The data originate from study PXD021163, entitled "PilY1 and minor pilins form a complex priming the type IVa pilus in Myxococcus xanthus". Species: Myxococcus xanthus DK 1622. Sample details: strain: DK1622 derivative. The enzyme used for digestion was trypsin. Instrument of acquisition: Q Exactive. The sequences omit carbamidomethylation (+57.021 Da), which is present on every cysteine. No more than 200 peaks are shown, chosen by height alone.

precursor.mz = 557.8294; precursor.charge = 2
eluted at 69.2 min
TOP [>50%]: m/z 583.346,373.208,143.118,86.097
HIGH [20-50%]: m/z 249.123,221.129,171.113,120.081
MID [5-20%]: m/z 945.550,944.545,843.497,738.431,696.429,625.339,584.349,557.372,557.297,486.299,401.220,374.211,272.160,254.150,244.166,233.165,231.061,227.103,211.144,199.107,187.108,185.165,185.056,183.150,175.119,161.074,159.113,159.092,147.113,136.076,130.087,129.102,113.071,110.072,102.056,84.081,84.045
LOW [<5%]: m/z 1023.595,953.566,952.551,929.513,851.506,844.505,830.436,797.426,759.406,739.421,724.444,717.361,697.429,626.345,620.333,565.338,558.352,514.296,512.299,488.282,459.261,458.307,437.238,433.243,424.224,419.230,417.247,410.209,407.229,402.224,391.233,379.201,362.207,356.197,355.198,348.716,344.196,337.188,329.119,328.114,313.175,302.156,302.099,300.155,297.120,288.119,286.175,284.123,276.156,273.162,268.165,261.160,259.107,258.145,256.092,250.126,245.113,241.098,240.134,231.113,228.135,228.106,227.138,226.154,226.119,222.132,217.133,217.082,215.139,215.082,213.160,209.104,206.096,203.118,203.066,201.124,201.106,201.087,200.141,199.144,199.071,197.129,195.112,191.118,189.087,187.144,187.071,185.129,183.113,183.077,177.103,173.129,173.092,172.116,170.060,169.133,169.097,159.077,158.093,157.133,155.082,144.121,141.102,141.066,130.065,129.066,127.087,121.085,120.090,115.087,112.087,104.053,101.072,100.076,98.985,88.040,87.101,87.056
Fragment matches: 147.11 = y1 | 276.16 = y2 | 373.21 = y3 | 583.35 = y5 | 696.43 = y6 | 348.72 = y6^2+ | 843.50 = y7 | 944.55 = y8 | 171.11 = b2 | 272.16 = b3 | 419.23 = b4 | 129.10 = y1-18 | 130.09 = y1-17 | 258.15 = y2-18 | 355.20 = y3-18 | 565.34 = y5-18 | 254.15 = b3-18 | 401.22 = b4-18 | 724.44 = b7-18 | 143.12 = a2 | 244.17 = a3 | 391.23 = a4 | 173.13 = int VT-28 | 183.11 = int VT-18 | 183.15 = int IP-28 | 199.11 = int PE-28 | 201.12 = int VT | 211.14 = int IP | 221.13 = int TF-28 | 227.10 = int PE | 231.11 = int TF-18 | 233.17 = int FI-28 | 249.12 = int TF | 261.16 = int FI | 344.20 = int TFI-18 | 362.21 = int TFI | 437.24 = int PLPE | 459.26 = int TFIP | 84.05 = E-18 immonium | 84.08 = K-17 immonium | 86.10 = L/I immonium | 102.06 = E immonium | 120.08 = F immonium | 87.10 = L/I immonium iso1 | 121.09 = F immonium iso1 | 144.12 = a2 iso1 | 172.12 = b2 iso1 | 222.13 = int TF-28 iso1 | 228.11 = int PE iso1 | 250.13 = int TF iso1 | 273.16 = b3 iso1 | 374.21 = y3 iso1 | 402.22 = b4-18 iso1 | 584.35 = y5 iso1 | 697.43 = y6 iso1 | 844.51 = y7 iso1 | 945.55 = y8 iso1
Hits: {"AVTFIPLPEK": "firm"}
PTMs: none | Formula: C54H87N11O14 | Calculated monoisotopic mass: 1113.6434 Da | Precursor mass error: +0.8 ppm | Bond coverage: 7 of 9 | Protein: DNA topoisomerase (ATP-hydrolyzing) (MXAN_2485, Q1D9G9) | Organism: Myxococcus xanthus
Probably mixed in: DDAESEATLLHALER/3 at m/z 557.27, with 175.12 = y1 | 231.06 = b2 | 302.10 = b3 | 417.25 = y3 | 488.28 = y4 | 625.34 = y5 | 738.43 = y6 | 851.51 = y7 | 1023.60 = y9